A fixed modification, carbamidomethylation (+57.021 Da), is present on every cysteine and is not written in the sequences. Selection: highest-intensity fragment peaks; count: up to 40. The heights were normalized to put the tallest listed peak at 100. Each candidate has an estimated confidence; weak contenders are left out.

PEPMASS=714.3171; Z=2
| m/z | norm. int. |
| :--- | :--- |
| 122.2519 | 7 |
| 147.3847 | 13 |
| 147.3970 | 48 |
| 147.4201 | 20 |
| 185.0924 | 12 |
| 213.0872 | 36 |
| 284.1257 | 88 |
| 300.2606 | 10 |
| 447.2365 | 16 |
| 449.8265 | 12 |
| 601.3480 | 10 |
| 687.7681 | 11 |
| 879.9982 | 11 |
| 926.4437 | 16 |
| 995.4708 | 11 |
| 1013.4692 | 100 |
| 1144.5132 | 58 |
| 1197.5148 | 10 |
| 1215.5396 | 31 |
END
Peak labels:
* 1013.47 = y8
* 284.13 = b3
* 1144.51 = y9
* 213.09 = b2
* 1215.54 = y10
* 926.44 = y7
* 447.24 = y3
* 185.09 = a2
* 995.47 = y8-H2O
Match: DPAMSSQTYHYK [90%]
PTMs: none | Bonds covered: 5 of 11

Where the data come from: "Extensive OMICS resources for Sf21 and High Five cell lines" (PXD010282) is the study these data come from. The study's record names Spodoptera frugiperda and Trichoplusia ni. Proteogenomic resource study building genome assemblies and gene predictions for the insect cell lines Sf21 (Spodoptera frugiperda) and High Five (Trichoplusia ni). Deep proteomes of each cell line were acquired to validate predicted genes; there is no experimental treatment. Conditions of this sample: strain: High Five; material: cells; extract: tryptic peptides, high pH reversed-phase prefractionated; method: MaxQuant Andromeda peak list, HCD FTMS. Digestion enzyme: trypsin. The peak lists were processed by MaxQuant, which moves fragments of known charge to their 1+ m/z.